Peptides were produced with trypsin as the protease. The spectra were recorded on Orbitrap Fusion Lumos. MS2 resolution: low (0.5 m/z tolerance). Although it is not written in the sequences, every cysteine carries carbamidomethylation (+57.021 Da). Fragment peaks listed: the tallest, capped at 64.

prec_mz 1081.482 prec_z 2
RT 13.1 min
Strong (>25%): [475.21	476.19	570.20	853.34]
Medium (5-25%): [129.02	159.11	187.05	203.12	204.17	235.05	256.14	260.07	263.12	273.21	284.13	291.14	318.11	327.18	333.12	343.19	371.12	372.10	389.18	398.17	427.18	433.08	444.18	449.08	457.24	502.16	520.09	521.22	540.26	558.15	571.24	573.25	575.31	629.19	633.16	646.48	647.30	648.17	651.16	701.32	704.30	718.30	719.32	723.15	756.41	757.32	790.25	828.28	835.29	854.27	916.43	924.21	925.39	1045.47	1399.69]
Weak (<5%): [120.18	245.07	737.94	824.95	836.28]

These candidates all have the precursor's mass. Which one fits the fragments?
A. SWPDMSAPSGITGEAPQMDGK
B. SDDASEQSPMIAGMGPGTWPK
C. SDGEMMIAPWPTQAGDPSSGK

It is C, SDGEMMIAPWPTQAGDPSSGK.

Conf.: near certain
Peak annotations: 291.14 is y3, 475.21 is y5, 647.30 is y7, 718.30 is y8, 756.41 is y15++, 203.12 is b2, 260.07 is b3, 389.18 is b4, 520.09 is b5, 651.16 is b6, 835.29 is b8, 129.02 is y1-H2O, 187.05 is y2-NH3, 273.21 is y3-H2O, 457.24 is y5-H2O, 573.25 is y6-NH3, 629.19 is y7-H2O, 701.32 is y8-NH3, 828.28 is y9-H2O, 371.12 is b4-H2O, 502.16 is b5-H2O, 633.16 is b6-H2O, 159.11 is W immonium, 476.19 is y5 iso1, 521.22 is b5 iso1, 648.17 is y7 iso1